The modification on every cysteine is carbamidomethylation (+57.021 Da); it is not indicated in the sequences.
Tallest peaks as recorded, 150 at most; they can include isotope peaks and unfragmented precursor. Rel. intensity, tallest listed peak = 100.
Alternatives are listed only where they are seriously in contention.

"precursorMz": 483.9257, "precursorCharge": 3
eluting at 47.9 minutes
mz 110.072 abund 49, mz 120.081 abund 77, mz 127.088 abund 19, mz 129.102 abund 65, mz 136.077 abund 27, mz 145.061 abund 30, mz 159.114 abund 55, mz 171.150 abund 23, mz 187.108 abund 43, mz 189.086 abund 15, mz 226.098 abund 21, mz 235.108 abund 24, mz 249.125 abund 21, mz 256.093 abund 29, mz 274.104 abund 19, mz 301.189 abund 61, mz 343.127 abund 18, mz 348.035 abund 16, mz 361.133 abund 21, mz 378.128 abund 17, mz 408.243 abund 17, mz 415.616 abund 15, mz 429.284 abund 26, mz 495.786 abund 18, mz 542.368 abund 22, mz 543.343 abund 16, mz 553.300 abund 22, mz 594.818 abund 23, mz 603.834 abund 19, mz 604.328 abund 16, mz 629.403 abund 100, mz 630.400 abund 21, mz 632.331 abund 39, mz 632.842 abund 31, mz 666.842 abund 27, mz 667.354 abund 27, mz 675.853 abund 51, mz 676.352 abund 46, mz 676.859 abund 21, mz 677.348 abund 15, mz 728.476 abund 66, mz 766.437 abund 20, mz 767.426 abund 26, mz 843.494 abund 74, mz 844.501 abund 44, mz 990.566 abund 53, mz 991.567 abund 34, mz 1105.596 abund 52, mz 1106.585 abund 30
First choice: VSGTDFDVSLKGPK
Estimated probability: 99%
Mods: none | Formula: C64H104N16O22 | Cleavages seen: 10 of 13 | Source protein: Neuroblast differentiation-associated protein AHNAK (AHNAK, A0ABM5F573) | Location: 5316-5329 | Order not fixed by the main ion series: G3-T4, G12-K14
Annotated peaks: 120.081 [imm(F)], 129.102 [y1-H2O], 145.061 [int(SG)], 159.114 [a2], 187.108 [b2], 256.093 [int(GTD-H2O)], 274.104 [int(GTD)], 301.189 [y3], 378.128 [int(DFD)], 429.284 [y4], 495.786 [y9(2+)], 542.368 [y5], 553.300 [y10(2+)], 594.818 [y11-H2O(2+)], 629.403 [y6], 632.331 [y12(2+)], 666.842 [y13-H2O(2+)], 675.853 [y13(2+)], 676.352 [y13(2+)+i], 676.859 [y13(2+)+2i], 728.476 [y7], 843.494 [y8], 844.501 [y8+i], 990.566 [y9], 991.567 [y9+i], 1105.596 [y10]

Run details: Organisms in this study: Anolis carolinensis and Pogona vitticeps. Sample details: material: back skin. Digestion was done with trypsin. Note that the data were acquired on Orbitrap Exploris 480 with HCD fragmentation.